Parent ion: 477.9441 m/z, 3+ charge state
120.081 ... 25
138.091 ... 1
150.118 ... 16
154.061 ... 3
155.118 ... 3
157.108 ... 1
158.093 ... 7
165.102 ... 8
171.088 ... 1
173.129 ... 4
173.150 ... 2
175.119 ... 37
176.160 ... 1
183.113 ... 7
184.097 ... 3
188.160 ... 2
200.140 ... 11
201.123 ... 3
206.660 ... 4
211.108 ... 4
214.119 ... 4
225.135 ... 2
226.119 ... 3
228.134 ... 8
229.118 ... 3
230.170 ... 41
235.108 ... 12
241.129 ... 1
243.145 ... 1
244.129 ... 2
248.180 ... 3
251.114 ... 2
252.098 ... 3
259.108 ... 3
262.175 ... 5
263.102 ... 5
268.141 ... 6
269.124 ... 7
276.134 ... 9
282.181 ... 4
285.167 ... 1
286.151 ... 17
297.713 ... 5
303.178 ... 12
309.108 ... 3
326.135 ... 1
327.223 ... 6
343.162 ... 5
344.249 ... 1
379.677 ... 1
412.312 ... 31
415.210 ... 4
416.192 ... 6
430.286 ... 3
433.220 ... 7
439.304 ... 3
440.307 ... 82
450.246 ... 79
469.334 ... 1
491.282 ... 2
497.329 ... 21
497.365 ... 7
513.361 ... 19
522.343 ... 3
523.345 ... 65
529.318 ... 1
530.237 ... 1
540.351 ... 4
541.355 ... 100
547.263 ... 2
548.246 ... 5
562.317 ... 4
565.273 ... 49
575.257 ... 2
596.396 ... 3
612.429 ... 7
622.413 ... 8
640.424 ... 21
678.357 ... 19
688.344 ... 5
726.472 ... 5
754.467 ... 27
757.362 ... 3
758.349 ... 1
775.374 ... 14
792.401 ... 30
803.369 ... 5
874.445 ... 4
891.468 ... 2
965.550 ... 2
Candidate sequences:
* [TMT6plex]-PLTVNLDFQR | 0.99
Mods: a TMT 6/10/11-plex tag on the N-terminus; Calculated mass: 1430.8085 Da; Precursor error: +1.4 ppm; Backbone bonds with an ion: 9 of 9; Order not fixed by the main ion series: none
Annotation: b3 at 541.355 | b2 at 440.307 | y3 at 450.246 | b3-H2O at 523.345 | y4 at 565.273 | whole tag at 230.170 | y1 at 175.119 | a2 at 412.312 | y6 at 792.401 | b5 at 754.467 | F immonium at 120.081 | b4 at 640.424 | a3 at 513.361 | y5 at 678.357 | y2-NH3 at 286.151 | y6-NH3 at 775.374 | int. DF-CO at 235.108 | y2 at 303.178 | int. NL-CO at 200.140 | int. FQ at 276.134 | b4-H2O at 622.413 | int. NL at 228.134 | y3-NH3 at 433.220 | a4 at 612.429 | int. TV-H2O at 183.113 | y1-NH3 at 158.093 | b1 at 327.223 | a5 at 726.472 | int. DF at 263.102 | int. NLD at 343.162 | y4-NH3 at 548.246 | int. TV-CO at 173.129 | int. VN at 214.119 | y7-NH3 at 874.445 | int. TV at 201.123 | int. LD at 229.118 | b7-NH3 at 965.550 | y4-H2O at 547.263 | y7 at 891.468 | y2-H2O at 285.167 | y1-H2O at 157.108

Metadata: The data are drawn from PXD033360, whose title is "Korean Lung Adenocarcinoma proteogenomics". Sample species: Homo sapiens. The sample: material: lung tissue; clinical group: never-smoker lung adenocarcinoma without EGFR or ALK alteration; extract: tryptic peptides, high-pH reversed-phase fraction, global proteome; fraction: 16. Enzymatic digestion was performed using trypsin. For these measurements the instrument was Q Exactive and fragmentation was done by HCD.